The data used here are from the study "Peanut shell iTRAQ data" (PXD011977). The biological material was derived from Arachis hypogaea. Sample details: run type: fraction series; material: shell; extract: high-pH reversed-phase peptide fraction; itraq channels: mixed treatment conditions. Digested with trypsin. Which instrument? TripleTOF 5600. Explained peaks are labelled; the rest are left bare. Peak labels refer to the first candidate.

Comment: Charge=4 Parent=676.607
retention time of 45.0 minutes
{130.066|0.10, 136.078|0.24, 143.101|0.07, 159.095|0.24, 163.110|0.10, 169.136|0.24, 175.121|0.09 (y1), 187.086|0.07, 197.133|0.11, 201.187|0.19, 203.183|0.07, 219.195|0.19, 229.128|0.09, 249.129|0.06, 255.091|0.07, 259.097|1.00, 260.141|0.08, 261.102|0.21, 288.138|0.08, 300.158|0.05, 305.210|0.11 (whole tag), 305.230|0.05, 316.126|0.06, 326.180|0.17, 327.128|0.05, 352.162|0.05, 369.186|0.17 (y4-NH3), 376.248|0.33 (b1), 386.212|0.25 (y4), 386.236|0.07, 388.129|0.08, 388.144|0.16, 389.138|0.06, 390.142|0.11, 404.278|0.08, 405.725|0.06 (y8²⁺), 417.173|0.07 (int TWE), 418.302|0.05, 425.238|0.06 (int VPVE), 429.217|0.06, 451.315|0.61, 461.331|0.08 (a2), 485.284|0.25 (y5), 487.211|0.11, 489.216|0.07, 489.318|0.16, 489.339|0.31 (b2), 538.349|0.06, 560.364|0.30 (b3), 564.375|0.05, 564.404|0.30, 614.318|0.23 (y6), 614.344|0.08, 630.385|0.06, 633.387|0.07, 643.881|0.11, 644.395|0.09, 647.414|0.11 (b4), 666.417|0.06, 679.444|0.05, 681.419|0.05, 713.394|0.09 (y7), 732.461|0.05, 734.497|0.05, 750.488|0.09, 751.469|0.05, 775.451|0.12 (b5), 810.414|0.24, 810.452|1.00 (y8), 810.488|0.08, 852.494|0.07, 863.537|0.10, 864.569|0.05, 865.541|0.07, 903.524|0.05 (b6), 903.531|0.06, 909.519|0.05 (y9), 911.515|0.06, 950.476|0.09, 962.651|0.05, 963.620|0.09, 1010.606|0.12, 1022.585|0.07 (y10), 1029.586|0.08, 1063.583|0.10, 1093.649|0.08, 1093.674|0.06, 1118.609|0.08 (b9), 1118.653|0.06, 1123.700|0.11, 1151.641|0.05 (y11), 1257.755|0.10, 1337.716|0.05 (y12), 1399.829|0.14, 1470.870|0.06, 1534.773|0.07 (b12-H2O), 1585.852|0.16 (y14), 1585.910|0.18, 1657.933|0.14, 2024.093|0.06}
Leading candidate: [iTRAQ8plex]-AIASQQSGAFTWEIVPVEVPGGR (firm)
Modifications: an iTRAQ 8-plex tag on the N-terminus; Share of listed intensity explained: 33%; Cleavages seen: 17 of 22; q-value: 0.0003; Protein match: Acetoacetyl-coenzyme A thiolase (ACAT, A0A0R4UZT6); Precursor neutral mass: 2702.399 Da; Order taken from the database: S7-A9, F10-T11, P20-G22